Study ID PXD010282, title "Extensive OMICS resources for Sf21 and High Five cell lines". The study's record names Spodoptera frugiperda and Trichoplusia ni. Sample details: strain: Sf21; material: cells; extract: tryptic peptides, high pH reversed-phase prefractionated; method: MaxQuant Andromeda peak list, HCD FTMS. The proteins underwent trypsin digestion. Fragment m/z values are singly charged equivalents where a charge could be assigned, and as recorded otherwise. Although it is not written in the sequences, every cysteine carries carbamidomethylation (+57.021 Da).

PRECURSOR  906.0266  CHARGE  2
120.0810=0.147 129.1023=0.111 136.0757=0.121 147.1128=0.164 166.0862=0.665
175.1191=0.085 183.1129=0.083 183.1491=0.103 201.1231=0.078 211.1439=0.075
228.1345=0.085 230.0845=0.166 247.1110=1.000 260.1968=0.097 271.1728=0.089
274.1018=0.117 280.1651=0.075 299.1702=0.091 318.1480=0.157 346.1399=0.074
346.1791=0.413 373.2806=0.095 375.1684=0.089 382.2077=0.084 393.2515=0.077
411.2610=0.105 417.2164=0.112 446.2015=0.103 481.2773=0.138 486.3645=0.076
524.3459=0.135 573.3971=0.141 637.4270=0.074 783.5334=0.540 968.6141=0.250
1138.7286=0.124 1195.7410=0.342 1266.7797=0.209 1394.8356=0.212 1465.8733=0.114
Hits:
  VM(ox)VAGAAGGIGQPLSLLLK (very high, 99%)
Explained intensity: 74%
Bonds covered: 13 of 18
Peak identities:
mz,ion
147.1128,y(1)
260.1968,y(2)
373.2806,y(3)
486.3645,y(4)
573.3971,y(5)
783.5334,y(7)
968.6141,y(9)
1138.7286,y(11)
1195.7410,y(12)
1266.7797,y(13)
1394.8356,y(15)
1465.8733,y(16)
247.1110,b(2)
346.1791,b(3)
417.2164,b(4)
129.1023,y(1)-H2O
183.1129,b(2)-CH4SO
481.2773,b(6)-CH4SO
183.1491,int. PL-CO
201.1231,int. LS
211.1439,int. PL
228.1345,int. VAG
299.1702,int. IGQ
318.1480,int. M(ox)VA
375.1684,int. M(ox)VAG
411.2610,int. PLSL
524.3459,int. PLSLL
637.4270,int. PLSLLL